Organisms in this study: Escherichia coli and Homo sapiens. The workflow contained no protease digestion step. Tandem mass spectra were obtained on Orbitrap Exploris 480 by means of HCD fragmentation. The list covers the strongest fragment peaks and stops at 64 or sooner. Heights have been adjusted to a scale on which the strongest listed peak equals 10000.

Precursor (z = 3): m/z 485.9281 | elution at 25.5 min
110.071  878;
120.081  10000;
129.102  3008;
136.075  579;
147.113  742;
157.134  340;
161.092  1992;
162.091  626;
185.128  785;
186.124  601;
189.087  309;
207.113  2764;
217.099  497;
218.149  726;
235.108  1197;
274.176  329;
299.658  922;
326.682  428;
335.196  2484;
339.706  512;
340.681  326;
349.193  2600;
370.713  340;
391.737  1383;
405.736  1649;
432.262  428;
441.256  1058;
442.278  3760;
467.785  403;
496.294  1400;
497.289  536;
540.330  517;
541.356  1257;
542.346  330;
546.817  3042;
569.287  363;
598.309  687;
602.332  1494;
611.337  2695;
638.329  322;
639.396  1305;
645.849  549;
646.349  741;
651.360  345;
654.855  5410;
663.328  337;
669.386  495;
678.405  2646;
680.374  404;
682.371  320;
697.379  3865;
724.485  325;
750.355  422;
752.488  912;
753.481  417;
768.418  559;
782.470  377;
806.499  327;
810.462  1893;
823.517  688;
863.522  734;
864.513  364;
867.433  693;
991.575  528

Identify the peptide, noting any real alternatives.
FSETGAGKHVPRAV 99%

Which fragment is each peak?
442.278	y_4
678.405	y_6
339.706	y_6 2+
806.499	y_7
863.522	y_8
432.262	y_8 2+
467.785	y_9 2+
991.575	y_10
496.294	y_10 2+
546.817	y_11 2+
611.337	y_12 2+
654.855	y_13 2+
235.108	b_2
602.332	y_12-H2O 2+
645.849	y_13-H2O 2+
646.349	y_13-NH3 2+
217.099	b_2-H2O
207.113	a_2
186.124	internal GK
110.071	imm(H)
120.081	imm(F)

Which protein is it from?
Tubulin alpha-1A chain (TUBA1A, Q71U36, Homo sapiens), residues 53 to 66 (other genes whose proteins hold it: 4).